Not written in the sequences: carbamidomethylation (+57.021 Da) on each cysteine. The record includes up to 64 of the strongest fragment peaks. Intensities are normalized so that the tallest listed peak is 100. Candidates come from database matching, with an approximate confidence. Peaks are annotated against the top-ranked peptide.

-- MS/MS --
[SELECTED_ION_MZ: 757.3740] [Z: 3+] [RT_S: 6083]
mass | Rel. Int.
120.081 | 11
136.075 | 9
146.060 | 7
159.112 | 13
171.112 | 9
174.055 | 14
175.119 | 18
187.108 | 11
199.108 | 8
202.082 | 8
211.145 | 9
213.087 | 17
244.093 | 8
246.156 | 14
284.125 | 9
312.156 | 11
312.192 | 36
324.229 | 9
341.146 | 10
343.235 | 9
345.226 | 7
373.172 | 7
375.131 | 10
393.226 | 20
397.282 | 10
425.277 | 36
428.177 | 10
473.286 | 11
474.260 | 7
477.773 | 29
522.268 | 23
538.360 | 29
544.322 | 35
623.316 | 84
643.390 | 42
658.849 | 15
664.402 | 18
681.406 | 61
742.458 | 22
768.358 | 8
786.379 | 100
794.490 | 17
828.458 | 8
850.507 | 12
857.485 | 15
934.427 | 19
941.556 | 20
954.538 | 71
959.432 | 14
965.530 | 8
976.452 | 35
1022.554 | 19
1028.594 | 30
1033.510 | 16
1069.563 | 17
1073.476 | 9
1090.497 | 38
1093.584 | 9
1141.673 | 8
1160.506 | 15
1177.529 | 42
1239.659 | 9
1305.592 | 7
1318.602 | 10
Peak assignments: {"175.119": "y(1) +R", "246.156": "y(2) +A", "393.226": "y(3) +F", "522.268": "y(4) +E", "623.316": "y(5) +T", "786.379": "y(6) +Y", "976.452": "y(7) +W(+3.99)", "1090.497": "y(8) +N", "1177.529": "y(9) +S", "1305.592": "y(11) +GA", "199.108": "b(2) +TP", "312.192": "b(3) +L", "425.277": "b(4) +I", "538.360": "b(5) +I", "850.507": "b(9)", "965.530": "b(10) +D", "1022.554": "b(11) +G", "1093.584": "b(12) +A", "959.432": "y(7)-17", "1073.476": "y(8)-17", "1160.506": "y(9)-17", "664.402": "b(7)-18", "171.112": "a(2)", "397.282": "a(4)", "202.082": "internal-SN", "211.145": "internal-PL", "244.093": "internal-ADG", "284.125": "internal-PAD", "324.229": "internal-PLI", "341.146": "internal-GPAD", "120.081": "imm(F)", "136.075": "imm(Y)"}
Sequence: TPLIISGPADGASNW(+3.99)YTEFAR (probable, 90%)
Chemical formula: C102H152N26O33
Calculated mass: 2269.1015 Da
Precursor error: -0.6 ppm
Share of listed intensity explained: 54%
Cleavages seen: 16 of 20
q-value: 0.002
Protein: Protein translocase subunit SecA 1 (secA1, P9WGP5)
Residues: 220-240
Species: Mycobacterium tuberculosis
Order taken from the database: T1-P2, S6-A9

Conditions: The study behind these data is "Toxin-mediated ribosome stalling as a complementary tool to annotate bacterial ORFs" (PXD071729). The sample under study is from Mycobacterium tuberculosis H37Rv. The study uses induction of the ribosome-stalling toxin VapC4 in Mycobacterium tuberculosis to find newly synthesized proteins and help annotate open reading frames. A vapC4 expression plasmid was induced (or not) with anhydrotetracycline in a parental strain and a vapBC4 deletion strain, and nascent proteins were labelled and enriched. Protease for the digest: trypsin. Acquisition was done on Orbitrap Eclipse.